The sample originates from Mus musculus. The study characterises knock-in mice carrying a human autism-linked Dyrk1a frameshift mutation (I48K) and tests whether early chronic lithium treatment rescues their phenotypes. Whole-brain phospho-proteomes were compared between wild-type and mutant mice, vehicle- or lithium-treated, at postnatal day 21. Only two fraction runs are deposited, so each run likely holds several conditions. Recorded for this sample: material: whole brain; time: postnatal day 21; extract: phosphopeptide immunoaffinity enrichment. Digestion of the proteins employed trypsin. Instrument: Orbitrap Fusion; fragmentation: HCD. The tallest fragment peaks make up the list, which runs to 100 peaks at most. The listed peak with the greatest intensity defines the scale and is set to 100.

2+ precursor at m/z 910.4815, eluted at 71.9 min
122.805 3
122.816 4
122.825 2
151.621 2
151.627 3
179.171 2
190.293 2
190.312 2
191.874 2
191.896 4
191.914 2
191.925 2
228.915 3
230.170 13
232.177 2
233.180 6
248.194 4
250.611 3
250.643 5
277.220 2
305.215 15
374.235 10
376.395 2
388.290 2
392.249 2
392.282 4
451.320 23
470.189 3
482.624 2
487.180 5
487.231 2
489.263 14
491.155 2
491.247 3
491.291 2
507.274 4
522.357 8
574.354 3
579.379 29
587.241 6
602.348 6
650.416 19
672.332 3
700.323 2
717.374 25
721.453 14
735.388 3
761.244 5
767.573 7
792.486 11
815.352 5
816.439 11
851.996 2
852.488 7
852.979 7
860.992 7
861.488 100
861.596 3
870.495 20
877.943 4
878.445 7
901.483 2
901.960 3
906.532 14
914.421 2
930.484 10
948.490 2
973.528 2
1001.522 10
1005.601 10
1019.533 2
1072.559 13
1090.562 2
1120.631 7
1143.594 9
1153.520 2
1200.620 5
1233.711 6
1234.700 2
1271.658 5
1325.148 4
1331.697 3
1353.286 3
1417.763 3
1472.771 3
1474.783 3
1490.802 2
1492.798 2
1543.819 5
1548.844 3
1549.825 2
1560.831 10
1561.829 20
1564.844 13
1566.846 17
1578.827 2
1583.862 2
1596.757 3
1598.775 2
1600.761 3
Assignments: 305.215 whole tag | 451.320 y1 | 489.263 b2-H3PO4 | 522.357 y2 | 579.379 y3 | 587.241 b2 | 602.348 b3-H3PO4 | 650.416 y4 | 672.332 a3 | 700.323 b3 | 717.374 b4-H3PO4 | 721.453 y5 | 792.486 y6 | 815.352 b4 | 816.439 b5-H3PO4 | 861.488 p-H3PO4^2 | 901.960 p-NH3^2 | 906.532 y7 | 914.421 b5 | 930.484 b6-H3PO4 | 1001.522 b7-H3PO4 | 1005.601 y8 | 1072.559 b8-H3PO4 | 1120.631 y9 | 1143.594 b9-H3PO4 | 1153.520 b8-NH3 | 1200.620 b10-H3PO4 | 1233.711 y10 | 1271.658 b11-H3PO4
Interpretation: [TMTpro]-S[Phospho]DIDVNAAAGAK[TMTpro] [near certain, 99%]
Modifications: a TMTpro tag on the N-terminus, phosphorylation on S1 and a TMTpro tag on K12; Theoretical neutral mass: 1818.9374 Da; Explained intensity: 56%; Bond coverage: 10 of 11; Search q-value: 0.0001; From protein: CLIP-associating protein 2 (Clasp2, Q8BRT1); Position in protein: 376-387; Organism: Mus musculus